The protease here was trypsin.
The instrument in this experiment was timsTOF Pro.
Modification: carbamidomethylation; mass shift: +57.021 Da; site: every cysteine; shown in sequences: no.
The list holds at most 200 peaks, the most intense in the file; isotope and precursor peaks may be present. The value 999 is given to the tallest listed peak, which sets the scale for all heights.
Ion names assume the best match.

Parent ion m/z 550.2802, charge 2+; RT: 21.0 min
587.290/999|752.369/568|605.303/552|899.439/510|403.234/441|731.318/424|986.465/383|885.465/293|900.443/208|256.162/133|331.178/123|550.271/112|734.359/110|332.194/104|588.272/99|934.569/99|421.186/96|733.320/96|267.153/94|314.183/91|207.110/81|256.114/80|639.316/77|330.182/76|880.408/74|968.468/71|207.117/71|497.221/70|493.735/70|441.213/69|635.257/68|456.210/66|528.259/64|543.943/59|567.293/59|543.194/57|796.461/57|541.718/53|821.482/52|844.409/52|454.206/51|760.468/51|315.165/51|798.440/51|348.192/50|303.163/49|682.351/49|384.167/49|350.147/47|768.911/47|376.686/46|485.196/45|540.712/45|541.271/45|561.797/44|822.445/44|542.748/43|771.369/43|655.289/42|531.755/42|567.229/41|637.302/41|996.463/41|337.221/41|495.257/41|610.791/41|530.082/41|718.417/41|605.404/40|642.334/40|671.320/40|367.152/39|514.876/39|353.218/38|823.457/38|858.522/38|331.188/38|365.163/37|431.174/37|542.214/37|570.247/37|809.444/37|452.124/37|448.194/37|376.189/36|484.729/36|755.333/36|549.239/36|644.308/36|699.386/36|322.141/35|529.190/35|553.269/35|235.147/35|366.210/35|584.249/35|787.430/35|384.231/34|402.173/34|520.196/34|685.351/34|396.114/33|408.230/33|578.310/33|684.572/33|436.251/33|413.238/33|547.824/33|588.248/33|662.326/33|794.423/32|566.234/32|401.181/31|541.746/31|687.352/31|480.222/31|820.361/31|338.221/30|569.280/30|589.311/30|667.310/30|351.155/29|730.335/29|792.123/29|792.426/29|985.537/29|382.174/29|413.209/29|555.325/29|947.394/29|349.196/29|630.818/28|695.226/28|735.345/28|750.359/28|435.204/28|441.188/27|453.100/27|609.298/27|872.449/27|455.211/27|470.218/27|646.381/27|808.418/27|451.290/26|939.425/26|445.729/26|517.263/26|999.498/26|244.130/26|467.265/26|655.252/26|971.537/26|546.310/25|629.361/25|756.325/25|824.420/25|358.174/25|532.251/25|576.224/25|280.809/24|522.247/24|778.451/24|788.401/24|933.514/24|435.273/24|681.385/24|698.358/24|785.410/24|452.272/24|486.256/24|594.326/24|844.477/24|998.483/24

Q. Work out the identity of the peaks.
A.
314.183 → y3-H2O
315.165 → y3-NH3
330.182 → b3-H2O
331.188 → b3-H2O isotope
332.194 → y3
348.192 → b3
376.686 → y6++
382.174 → internal SFF
402.173 → internal W[Oxidation]AQ
403.234 → y4
421.186 → internal FW[Oxidation]A
467.265 → a4
484.729 → y8-H2O++
493.735 → y8++
495.257 → b4
541.271 → p-H2O++
549.239 → internal FW[Oxidation]AQ
584.249 → internal SFFW[Oxidation]
588.272 → y5-NH3
605.303 → y5
735.345 → y6-NH3
750.359 → b6-H2O
752.369 → y6
899.439 → y7
900.443 → y7 isotope
968.468 → y8-H2O
986.465 → y8

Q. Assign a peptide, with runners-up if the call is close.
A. LSFFW[Oxidation]AQGK
Confidence: fairly high

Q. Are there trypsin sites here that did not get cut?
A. None were missed.

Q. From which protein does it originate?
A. methylmalonyl-CoA mutase (Amuc_1983, B2UNS8), residues 275 to 283.

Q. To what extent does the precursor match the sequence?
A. Error in ppm: -3.6 (calculated m/z 550.2822).

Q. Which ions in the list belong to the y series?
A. y3, y4, y5, y6, y7 and y8.